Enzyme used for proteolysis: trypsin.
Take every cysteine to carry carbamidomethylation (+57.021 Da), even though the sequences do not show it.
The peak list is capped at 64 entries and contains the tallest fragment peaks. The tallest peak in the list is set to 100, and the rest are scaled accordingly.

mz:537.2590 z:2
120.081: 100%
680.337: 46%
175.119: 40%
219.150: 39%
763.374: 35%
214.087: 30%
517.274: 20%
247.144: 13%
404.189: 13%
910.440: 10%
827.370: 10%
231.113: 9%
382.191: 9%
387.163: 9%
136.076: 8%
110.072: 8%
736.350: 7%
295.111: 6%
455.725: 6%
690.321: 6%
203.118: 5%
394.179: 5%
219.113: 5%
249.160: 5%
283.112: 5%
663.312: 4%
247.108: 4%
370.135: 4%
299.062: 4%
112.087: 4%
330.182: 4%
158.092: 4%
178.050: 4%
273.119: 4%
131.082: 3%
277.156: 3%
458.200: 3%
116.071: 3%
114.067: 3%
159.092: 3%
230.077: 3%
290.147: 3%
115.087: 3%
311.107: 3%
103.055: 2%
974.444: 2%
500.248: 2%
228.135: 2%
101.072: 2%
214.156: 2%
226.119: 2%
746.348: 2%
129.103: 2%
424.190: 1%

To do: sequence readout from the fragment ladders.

The precursor at m/z 537.2590, charge 2+, has a neutral mass of 1072.503 Da.

y series, read from the C-terminus, starting from water plus a proton (19.018):
y1 175.119: +156.101 = R
y2 290.147: +115.028 = D
y3 404.189: +114.042 = N
y4 517.274: +113.085 = L/I
y5 680.337: +163.063 = Y
y6 827.370: +147.033 = M(+15.99)
y7 974.444: +147.074 = F
From: last y ion; to: whole peptide (MH+); difference: 99.07 = V

Take a proton (1.007) as the start and read the b series from the N-terminus:
b2 247.144: +246.137 = maybe F + V; order not shown
b3 394.179: +147.035 = M(+15.99)

The match is the peptide VFM(ox)YLNDR. Its calculated mass is 1072.501 Da. The masses do not tell L from I, so that choice is not read from the ladders.

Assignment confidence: confident
Marked peaks:
mz,ion
112.087,R-NH3 immonium
120.081,F immonium
136.076,Y immonium
158.092,y1-NH3
175.119,y1
219.150,a2
228.135,int LN
230.077,int ND
247.144,b2
249.160,int YL-CO
273.119,y2-NH3
277.156,int YL
283.112,int M(ox)Y-CO
290.147,y2
295.111,int FM(ox)
311.107,int M(ox)Y
330.182,b3-CH4SO
387.163,y3-NH3
394.179,b3
404.189,y3
424.190,int M(ox)YL
500.248,y4-NH3
517.274,y4
663.312,y5-NH3
680.337,y5
763.374,y6-CH4SO
827.370,y6
910.440,y7-CH4SO
974.444,y7